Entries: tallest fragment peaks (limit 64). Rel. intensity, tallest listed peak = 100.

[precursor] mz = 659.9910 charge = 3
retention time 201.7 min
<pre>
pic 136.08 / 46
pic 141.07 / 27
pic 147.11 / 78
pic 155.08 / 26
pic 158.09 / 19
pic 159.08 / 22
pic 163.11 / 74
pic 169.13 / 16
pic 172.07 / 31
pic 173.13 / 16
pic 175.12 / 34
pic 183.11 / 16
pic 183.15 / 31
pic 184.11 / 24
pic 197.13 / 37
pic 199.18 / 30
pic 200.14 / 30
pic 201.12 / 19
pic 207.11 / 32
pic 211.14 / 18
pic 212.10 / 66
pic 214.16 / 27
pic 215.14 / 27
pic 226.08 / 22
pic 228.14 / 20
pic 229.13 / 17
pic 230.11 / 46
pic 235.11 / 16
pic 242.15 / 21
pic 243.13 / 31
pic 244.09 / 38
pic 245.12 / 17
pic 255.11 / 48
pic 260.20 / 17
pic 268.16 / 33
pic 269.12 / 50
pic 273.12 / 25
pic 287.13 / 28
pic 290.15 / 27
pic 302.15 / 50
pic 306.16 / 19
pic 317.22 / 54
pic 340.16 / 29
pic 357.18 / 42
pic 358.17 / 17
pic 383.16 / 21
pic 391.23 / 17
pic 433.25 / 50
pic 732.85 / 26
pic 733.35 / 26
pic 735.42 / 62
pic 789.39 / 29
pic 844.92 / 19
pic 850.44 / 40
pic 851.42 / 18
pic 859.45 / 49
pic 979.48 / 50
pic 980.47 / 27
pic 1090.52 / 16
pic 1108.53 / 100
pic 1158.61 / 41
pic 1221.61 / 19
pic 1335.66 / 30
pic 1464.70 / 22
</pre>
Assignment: [Carbamyl]-AGTQIENIEEDFRDGLK
Conf.: near certain, 99%
Modified residues: carbamylation on the N-terminus
Calculated monoisotopic mass: 1976.9439 Da
Share of listed intensity explained: 41%
Organism: Homo sapiens
Assignments: 147.11 (y1), 172.07 (b2), 245.12 (a3), 255.11 (b3-H2O), 260.20 (y2), 269.12 (int(GTQ-H2O)), 273.12 (b3), 287.13 (int(GTQ)), 317.22 (y3), 357.18 (int(IEN)), 383.16 (b4-H2O), 732.85 (y12++), 733.35 (y12++ 13C), 735.42 (y6), 789.39 (y13++), 844.92 (y14-NH3++), 850.44 (y7), 979.48 (y8), 1090.52 (y9-H2O), 1108.53 (y9), 1221.61 (y10), 1335.66 (y11), 1464.70 (y12)

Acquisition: Organism: Homo sapiens. The sample: material: cell line; strain: COV318. Protease used: trypsin. Fragmentation = HCD.